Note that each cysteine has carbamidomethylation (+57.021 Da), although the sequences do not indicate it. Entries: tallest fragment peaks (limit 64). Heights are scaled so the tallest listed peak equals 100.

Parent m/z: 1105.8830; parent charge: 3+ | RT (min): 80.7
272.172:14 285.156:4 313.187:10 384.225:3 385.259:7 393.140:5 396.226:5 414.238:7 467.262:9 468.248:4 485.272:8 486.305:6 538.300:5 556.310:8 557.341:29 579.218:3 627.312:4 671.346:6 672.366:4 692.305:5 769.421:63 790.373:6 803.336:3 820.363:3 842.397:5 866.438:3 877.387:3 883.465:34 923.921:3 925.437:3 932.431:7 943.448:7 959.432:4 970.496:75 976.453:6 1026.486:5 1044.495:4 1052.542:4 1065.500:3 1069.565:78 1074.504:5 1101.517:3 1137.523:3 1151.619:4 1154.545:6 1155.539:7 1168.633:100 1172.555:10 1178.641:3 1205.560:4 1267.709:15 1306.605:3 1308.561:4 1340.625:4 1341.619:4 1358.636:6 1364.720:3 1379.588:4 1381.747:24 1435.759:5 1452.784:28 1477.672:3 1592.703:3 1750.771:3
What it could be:
  AQLTAADGNTTGAWYDNIANVVVSNPDATLPR (confident, 99%)
Mass error: +3.1 ppm | Share of listed intensity explained: 87% | Cleavages seen: 24 of 31 | Observed mass: 3314.627 Da | Stretches of unproven order: A1-L3, D7-N9, Y15-N17, P31-R32
Matched peaks:
272.172 14 y(2)
285.156 4 int ANV
313.187 10 b(3)
384.225 3 int ANVV
385.259 7 y(3)
393.140 5 int YDN
396.226 5 b(4)-H2O
414.238 7 b(4)
467.262 9 b(5)-H2O
468.248 4 b(5)-NH3
485.272 8 b(5)
486.305 6 y(4)
538.300 5 b(6)-H2O
556.310 8 b(6)
557.341 29 y(5)
579.218 3 int WYDN
627.312 4 ?
671.346 6 ?
672.366 4 y(6)
692.305 5 ?
769.421 63 y(7)
790.373 6 ?
803.336 3 ?
820.363 3 ?
842.397 5 b(9)
866.438 3 y(8)-NH3
877.387 3 ?
883.465 34 y(8)
923.921 3 ?
925.437 3 b(10)-H2O
932.431 7 ?
943.448 7 b(10)
959.432 4 ?
970.496 75 y(9)
976.453 6 ?
1026.486 5 b(11)-H2O
1044.495 4 b(11)
1052.542 4 y(10)-NH3
1065.500 3 ?
1069.565 78 y(10)
1074.504 5 ?
1101.517 3 b(12)
1137.523 3 ?
1151.619 4 ?
1154.545 6 b(13)-H2O
1155.539 7 b(13)-NH3
1168.633 100 y(11)
1172.555 10 b(13)
1178.641 3 ?
1205.560 4 ?
1267.709 15 y(12)
1306.605 3 ?
1308.561 4 ?
1340.625 4 b(14)-H2O
1341.619 4 b(14)-NH3
1358.636 6 b(14)
1364.720 3 y(13)-NH3
1379.588 4 ?
1381.747 24 y(13)
1435.759 5 y(14)-NH3
1452.784 28 y(14)
1477.672 3 ?
1592.703 3 ?
1750.771 3 b(17)

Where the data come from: The biological material was derived from Segatella baroniae B14. Sample details: strain: B14; material: cells; medium: M2-B. Digestion enzyme: trypsin. Precursors were fragmented using HCD; instrument: Q Exactive HF.